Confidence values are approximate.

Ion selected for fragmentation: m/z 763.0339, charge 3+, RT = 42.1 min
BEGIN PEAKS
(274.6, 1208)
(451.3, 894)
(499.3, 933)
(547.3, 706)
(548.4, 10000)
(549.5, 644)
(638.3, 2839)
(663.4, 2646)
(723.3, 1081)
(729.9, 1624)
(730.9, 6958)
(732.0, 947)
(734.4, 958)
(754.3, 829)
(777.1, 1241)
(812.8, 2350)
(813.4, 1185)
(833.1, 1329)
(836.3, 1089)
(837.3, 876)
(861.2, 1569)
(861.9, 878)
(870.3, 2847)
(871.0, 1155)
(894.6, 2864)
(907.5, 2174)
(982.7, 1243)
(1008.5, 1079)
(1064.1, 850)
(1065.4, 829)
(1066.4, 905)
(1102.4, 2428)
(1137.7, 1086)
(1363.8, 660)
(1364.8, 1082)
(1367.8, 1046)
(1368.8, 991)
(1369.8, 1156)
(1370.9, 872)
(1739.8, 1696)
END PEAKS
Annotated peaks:
- y1+, 451.3
- y2+, 548.4
- y3+, 663.4
- y4+, 734.4
- y7++, 547.3
- y12++, 777.1
- b3+, 638.3
- b5+, 836.3
- b6+, 907.5
- b7+, 1008.5
- b8+, 1137.7
- b13++, 812.8
- b14+, 1739.8
- b14++, 870.3
- y2+ iso1, 549.5
Proposed sequence: [TMTpro]-DSMPTATEGDDEADPK[TMTpro]
Reliability: confident
Close rivals: none close
Modified residues: a TMTpro tag on the N-terminus and a TMTpro tag on K16 | Calculated monoisotopic mass: 2286.0819 Da | Precursor error: -0.9 ppm | Protein: Selenocysteine-specific elongation factor (Eefsec, Q9JHW4) | Location: 369-384 | Observed mass: 2286.080 Da

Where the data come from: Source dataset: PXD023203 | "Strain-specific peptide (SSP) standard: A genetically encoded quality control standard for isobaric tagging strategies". Taxonomy: Mus musculus. Experimental condition: material: liver; mixed channels: liver from 8 mouse strains (129S1/SvImJ, A/J, C57BL/6J, CAST/EiJ, NOD/ShiLtJ, NZO/HlLtJ, PWK/PhJ, WSB/EiJ). The peptides result from digestion with trypsin. Setup: Orbitrap Eclipse, CID. Low-resolution MS/MS; allow 0.5 m/z on fragment masses.